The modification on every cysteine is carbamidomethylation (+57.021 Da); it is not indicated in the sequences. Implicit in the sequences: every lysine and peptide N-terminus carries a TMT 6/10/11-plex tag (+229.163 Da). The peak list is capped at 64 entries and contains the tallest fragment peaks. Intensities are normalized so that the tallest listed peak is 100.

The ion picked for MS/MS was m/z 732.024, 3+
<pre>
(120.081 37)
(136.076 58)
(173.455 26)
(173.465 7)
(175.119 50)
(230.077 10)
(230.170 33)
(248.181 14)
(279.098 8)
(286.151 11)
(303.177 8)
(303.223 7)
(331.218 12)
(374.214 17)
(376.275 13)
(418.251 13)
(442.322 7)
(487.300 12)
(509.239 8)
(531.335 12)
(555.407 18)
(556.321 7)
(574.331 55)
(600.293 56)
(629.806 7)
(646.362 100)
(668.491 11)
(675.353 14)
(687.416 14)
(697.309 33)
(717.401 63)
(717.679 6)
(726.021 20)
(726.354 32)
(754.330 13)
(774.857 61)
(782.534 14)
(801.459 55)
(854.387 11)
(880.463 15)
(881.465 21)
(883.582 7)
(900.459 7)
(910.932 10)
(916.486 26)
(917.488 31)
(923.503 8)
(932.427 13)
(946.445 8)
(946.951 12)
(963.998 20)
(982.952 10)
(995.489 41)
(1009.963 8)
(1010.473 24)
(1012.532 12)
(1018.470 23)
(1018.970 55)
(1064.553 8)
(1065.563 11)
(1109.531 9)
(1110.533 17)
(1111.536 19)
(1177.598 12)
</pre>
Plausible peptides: no reliable match
Observed mass: 2193.050 Da

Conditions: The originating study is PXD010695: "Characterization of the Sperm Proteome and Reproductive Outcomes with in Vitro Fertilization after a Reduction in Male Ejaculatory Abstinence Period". The sample under study is from Homo sapiens. Recorded for this sample: material: sperm from semen; clinical group: normal. Protease for the digest: trypsin. Fragmentation by HCD; spectra measured on Orbitrap Fusion.